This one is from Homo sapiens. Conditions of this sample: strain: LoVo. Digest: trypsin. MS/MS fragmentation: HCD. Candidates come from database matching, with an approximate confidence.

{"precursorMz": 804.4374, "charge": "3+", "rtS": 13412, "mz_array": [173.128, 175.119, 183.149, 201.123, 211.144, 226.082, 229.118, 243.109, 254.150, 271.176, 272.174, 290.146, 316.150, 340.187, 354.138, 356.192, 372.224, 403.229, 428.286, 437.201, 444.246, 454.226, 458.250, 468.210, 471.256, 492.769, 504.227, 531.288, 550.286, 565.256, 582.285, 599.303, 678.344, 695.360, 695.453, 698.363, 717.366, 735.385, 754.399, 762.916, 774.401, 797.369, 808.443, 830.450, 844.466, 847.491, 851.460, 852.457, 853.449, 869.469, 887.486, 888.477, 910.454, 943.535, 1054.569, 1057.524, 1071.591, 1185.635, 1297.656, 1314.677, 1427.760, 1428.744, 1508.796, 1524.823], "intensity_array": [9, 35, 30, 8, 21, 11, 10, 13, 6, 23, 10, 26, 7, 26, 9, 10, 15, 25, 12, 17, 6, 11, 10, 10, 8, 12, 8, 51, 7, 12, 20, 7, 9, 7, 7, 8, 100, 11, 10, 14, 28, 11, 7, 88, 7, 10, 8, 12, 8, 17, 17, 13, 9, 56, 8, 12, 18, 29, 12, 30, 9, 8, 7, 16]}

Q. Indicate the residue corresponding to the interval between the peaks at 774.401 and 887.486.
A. The gap amounts to 113.085; the matching residue is leucine or isoleucine (L/I) at residue mass 113.084.

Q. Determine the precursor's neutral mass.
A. 2410.290 Da, i.e. (m/z − 1.00728) × 3.

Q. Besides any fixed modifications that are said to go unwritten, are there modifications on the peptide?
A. Affirmative: carbamylation on the N-terminus.

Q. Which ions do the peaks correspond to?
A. 175.119 (y1), 290.146 (y2), 403.229 (y3), 531.288 (y4), 717.366 (y5), 830.450 (y6), 943.535 (y7), 1071.591 (y8), 1185.635 (y9), 1314.677 (y10), 1427.760 (y11), 1524.823 (y12), 762.916 (y12^2), 271.176 (b2), 372.224 (b3), 774.401 (b7), 887.486 (b8), 444.246 (b8^2), 492.769 (b9^2), 1054.569 (y8-NH3), 1297.656 (y10-NH3), 754.399 (y12-NH3^2), 254.150 (b2-NH3), 869.469 (b8-H2O), 173.128 (internal TV-CO), 183.149 (internal LP-CO), 201.123 (internal TV), 211.144 (internal LP), 229.118 (internal DL), 243.109 (internal NQ), 316.150 (internal TVD), 340.187 (internal PIE), 356.192 (internal NQL), 454.226 (internal PIEN), 582.285 (internal PIENQ)

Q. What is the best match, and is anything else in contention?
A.
* (carb)-VKTSTVDLPIENQLLWQIDR, 0.99

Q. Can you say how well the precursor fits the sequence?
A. We calculate m/z 804.4358, so the error is +2.0 ppm.

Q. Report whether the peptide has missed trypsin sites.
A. Missed cleavage count: 1; located after K2.

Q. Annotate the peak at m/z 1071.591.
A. The ion at m/z 1071.591 is y8, corresponding to the last 8 residues (QLLWQIDR), charge 1+.

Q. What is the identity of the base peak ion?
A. At m/z 717.366 the ion is y5, which denotes the last 5 residues (WQIDR), charge 1+.